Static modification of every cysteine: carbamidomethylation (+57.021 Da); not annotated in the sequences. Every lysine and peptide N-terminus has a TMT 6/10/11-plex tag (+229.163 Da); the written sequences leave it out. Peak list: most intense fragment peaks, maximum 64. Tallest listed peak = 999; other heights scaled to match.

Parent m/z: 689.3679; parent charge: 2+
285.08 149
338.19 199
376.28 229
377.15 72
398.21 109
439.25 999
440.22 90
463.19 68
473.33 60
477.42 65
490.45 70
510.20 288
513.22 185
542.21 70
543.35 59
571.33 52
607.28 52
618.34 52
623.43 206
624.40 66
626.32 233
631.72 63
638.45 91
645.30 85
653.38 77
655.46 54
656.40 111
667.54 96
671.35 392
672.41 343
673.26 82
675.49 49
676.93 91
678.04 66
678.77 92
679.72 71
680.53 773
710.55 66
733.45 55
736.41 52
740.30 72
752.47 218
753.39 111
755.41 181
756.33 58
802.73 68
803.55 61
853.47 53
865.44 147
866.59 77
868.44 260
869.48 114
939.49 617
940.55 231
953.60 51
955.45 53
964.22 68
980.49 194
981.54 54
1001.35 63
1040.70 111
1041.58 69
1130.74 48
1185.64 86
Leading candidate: M[+15.9949]MDLEHK 95%
Modified residues: oxidation on M1; Explained intensity: 21%; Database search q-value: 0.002; Protein match: Chromodomain-helicase-DNA-binding protein 7 (CHD7, Q9P2D1); Species: Homo sapiens; Measured neutral mass: 1376.721 Da; Stretches of unproven order: M1-D3
Peak assignments:
m/z 376.28: y1
m/z 513.22: y2
m/z 755.41: y4
m/z 623.43: b3
m/z 736.41: b4
m/z 865.44: b5
m/z 853.47: y5-NH3
m/z 680.53: precursor-H2O++
m/z 756.33: y4 M+1
m/z 866.59: b5 M+1

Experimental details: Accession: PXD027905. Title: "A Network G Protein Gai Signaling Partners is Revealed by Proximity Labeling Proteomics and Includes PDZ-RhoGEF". Sample origin: Homo sapiens. Peptides were produced with trypsin as the protease. Setup: Orbitrap Fusion, CID. MS2 resolution: low (0.5 m/z tolerance).